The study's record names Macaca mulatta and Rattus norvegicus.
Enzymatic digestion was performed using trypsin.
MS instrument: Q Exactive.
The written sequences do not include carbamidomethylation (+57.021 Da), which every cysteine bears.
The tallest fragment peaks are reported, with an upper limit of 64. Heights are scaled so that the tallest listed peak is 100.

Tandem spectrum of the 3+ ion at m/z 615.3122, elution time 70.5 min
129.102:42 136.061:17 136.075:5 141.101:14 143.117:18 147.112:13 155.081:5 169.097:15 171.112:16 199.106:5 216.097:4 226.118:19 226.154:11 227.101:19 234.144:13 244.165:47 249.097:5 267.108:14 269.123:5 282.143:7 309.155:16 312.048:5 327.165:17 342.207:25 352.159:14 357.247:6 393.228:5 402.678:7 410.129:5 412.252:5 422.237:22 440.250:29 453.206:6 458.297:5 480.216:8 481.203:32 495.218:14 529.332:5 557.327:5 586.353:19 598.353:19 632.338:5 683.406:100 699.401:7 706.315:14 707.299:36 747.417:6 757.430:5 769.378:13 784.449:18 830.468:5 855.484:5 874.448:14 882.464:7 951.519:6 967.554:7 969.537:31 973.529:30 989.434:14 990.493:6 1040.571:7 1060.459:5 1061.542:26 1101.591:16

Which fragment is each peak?
y1 +K 147.112 | y2 +P 244.165 | y3 +L 357.247 | y4 +T 458.297 | y5 +A 529.332 | y6 +G 586.353 | y7 +P 683.406 | y7²⁺ 342.207 | y8 +T 784.449 | y9 +A 855.484 | y11 +GG 969.537 | y12 +A 1040.571 | b3 +VN[+0.9840]H 352.159 | b4 +E 481.203 | b6 +PE 707.299 | b7²⁺ +P 402.678 | b10 +AGG 989.434 | b10²⁺ 495.218 | b11 +A 1060.459 | y1-H2O 129.102 | y2-H2O 226.154 | y11-H2O 951.519 | a4 453.206 | internal PA-CO 141.101 | internal PG 155.081 | internal PA 169.097 | internal TP-CO 171.112 | internal TP 199.106 | internal PAG 226.118 | internal EP 227.101 | internal HE-H2O 249.097 | internal HE 267.108 | internal GATP 327.165 | internal PGATL 440.250

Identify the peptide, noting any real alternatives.
  VN[+0.9840]HEPEPAGGATPGATLPK	95%